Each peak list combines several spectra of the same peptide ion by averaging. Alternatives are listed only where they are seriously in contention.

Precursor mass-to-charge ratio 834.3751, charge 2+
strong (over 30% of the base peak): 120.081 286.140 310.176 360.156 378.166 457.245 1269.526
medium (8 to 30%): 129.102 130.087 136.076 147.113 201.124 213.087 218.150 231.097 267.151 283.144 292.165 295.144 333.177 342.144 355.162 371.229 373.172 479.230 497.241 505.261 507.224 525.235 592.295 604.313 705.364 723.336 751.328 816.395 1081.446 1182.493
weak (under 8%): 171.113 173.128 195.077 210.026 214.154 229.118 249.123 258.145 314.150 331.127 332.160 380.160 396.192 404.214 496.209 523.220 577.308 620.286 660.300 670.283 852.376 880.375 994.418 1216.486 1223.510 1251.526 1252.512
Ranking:
1. IGDISTSNEMS(fo)TADAK, probability 0.80
2. IGDISTS(fo)NEMSTADAK, probability 0.15
Same sequence; the site is what is uncertain.
Protein's organism: Escherichia coli
Peaks accounted for (best match): [(147.113, "y1"), (218.150, "y2"), (333.177, "y3"), (404.214, "y4"), (505.261, "y5"), (620.286, "y6"), (751.328, "y7"), (880.375, "y8"), (994.418, "y9"), (1081.446, "y10"), (1182.493, "y11"), (1269.526, "y12"), (171.113, "b2"), (286.140, "b3"), (129.102, "y1-H2O"), (130.087, "y1-NH3"), (201.124, "y2-NH3"), (1251.526, "y12-H2O"), (258.145, "a3"), (331.127, "int. SNE"), (373.172, "int. GDIS"), (1252.512, "y12-H2O M+1")]

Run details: Organism(s): Escherichia coli. Fragmented by HCD.